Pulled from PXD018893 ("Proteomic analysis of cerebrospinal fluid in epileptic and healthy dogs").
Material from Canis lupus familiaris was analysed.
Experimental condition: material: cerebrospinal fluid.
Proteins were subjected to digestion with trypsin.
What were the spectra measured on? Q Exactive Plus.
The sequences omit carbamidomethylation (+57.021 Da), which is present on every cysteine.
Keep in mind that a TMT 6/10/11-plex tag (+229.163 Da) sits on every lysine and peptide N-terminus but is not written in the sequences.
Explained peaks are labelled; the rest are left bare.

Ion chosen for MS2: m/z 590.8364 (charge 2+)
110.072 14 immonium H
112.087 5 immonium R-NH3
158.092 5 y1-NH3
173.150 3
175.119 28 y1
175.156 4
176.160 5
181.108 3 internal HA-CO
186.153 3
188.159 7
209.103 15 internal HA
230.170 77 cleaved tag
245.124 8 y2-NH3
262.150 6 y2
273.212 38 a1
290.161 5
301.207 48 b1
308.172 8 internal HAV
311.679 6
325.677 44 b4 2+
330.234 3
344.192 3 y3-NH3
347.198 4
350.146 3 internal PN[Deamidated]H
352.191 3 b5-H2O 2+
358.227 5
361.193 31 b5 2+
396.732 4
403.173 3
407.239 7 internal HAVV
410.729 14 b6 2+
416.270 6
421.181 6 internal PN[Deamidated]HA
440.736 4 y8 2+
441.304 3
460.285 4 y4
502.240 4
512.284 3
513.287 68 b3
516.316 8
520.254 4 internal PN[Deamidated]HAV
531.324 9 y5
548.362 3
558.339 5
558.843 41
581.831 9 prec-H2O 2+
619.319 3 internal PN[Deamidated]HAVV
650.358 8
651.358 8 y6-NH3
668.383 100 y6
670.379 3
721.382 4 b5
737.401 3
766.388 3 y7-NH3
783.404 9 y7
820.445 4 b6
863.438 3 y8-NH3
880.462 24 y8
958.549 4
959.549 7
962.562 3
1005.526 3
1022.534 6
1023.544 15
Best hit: APN[Deamidated]HAVVSR - confident
Formula: C48[13C]4H86N15[15N]O15; Intensity explained: 78%; Cleavages seen: 8 of 8; Observed mass: 1179.658 Da; Order not fixed by the main ion series: none